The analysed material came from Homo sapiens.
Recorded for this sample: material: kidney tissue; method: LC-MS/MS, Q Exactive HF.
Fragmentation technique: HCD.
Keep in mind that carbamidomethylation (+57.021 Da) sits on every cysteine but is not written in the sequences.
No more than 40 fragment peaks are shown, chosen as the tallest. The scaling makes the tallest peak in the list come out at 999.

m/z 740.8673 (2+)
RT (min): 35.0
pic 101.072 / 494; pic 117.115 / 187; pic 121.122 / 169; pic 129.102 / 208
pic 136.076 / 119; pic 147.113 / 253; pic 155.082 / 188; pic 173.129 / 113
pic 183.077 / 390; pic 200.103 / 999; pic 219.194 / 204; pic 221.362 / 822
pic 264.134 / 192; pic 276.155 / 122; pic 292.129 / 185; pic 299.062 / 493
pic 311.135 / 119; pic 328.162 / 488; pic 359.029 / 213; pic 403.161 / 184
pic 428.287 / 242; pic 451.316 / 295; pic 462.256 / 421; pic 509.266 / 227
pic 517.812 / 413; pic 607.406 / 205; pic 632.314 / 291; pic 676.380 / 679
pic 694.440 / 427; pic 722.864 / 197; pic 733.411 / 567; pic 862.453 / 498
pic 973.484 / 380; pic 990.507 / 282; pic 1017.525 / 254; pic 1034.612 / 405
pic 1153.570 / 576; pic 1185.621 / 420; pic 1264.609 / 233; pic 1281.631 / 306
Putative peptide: AQQYQEGTLSVEK, very high
Calculated mass: 1479.7205 Da | Precursor error: -0.3 ppm | Share of listed intensity explained: 53% | Backbone bonds with an ion: 8 of 12 | Protein: Epiplakin (EPPK1, P58107) | Location: 528-540 | Protein's organism: Homo sapiens | Precursor neutral mass: 1479.720 Da | Order not fixed by the main ion series: A1-Q2, G7-L9, S10-V11
Peak identities: immonium Q 101.07, y1-H2O 129.10, immonium Y 136.08, y1 147.11, b2-NH3 183.08, b2 200.10, internal QY-CO 264.13, y2 276.16, internal QY 292.13, b3-NH3 311.14, b3 328.16, y4 462.26, y11-H2O++ 632.31, y7 733.41, y8 862.45, y9-NH3 973.48, y9 990.51, y10 1153.57, y11-NH3 1264.61, y11 1281.63